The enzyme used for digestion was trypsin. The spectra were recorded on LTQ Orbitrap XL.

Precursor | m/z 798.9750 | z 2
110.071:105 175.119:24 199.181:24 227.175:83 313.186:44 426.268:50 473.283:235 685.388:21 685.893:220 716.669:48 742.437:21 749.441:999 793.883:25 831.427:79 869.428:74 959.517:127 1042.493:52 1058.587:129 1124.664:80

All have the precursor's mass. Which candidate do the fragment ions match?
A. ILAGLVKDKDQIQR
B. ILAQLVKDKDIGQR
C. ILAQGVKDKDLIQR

B.

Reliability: confident, 99%
Fragment matches:
mz,ion
473.283,y4
685.893,y12++
1058.587,y9
959.517,y8
227.175,b2
1124.664,b10
831.427,y7
426.268,b4
313.186,int LAQ
199.181,a2
175.119,y1
742.437,y13++